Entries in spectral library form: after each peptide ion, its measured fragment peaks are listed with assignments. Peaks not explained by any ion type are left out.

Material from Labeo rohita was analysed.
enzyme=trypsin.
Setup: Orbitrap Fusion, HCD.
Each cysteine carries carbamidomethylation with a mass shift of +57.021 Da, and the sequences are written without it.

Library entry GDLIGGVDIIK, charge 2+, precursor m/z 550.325
129.101|23.5 y1-H2O,
130.085|5.6 y1-NH3,
147.111|18.7 y1,
173.052|6.0 b2,
258.145|5.9 a3,
260.192|13.1 y2,
285.188|6.4 y5-H2O++,
286.137|45.7 b3,
329.141|14.9 GGVD internal,
399.218|6.2 b4,
644.400|7.3 y6,
701.414|100.0 y7,
814.492|17.1 y8
Confidence: 95%

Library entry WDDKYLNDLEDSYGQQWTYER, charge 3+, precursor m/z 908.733
101.070|10.3 Imm-Q,
136.074|62.0 Imm-Y,
159.090|49.7 Imm-W,
175.117|26.5 y1,
304.159|22.7 y2,
467.221|24.1 y3,
568.268|51.6 y4,
754.344|78.1 y5,
882.406|39.1 y6,
1010.470|23.3 y7,
1050.450|31.1 b8,
1067.482|100.0 y8,
1230.547|21.6 y9
Confidence: 99%